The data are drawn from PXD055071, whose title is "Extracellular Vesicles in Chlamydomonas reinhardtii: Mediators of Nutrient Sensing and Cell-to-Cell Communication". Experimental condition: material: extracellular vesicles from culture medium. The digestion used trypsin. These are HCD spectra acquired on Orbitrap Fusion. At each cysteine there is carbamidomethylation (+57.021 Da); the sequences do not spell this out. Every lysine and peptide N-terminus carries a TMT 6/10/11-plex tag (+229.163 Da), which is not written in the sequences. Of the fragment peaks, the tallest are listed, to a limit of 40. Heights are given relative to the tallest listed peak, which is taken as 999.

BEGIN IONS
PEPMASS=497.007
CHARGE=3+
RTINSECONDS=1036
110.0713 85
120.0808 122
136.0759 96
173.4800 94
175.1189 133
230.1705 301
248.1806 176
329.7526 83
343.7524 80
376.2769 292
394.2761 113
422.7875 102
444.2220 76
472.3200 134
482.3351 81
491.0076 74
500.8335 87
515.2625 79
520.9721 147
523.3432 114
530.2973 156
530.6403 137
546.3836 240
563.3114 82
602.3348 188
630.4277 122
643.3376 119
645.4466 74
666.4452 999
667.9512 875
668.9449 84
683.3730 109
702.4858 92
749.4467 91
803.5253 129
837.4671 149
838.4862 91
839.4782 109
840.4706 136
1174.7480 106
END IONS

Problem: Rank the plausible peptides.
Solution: {"KVTGVGLK": "near certain"}

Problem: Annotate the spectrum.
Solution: intact tag = 230.1705, b2²⁺ = 343.7524, y1 = 376.2769, b3²⁺ = 394.2761, b4²⁺ = 422.7875, b5²⁺ = 472.3200, parent-H2O³⁺ = 491.0076, b6²⁺ = 500.8335, y3 = 546.3836, y4 = 645.4466, y6 = 803.5253

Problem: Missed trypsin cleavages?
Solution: 1, on the C-terminal side of K1.

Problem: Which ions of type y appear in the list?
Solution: y1, y3, y4 and y6.

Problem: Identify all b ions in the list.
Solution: b2, b3, b4, b5 and b6.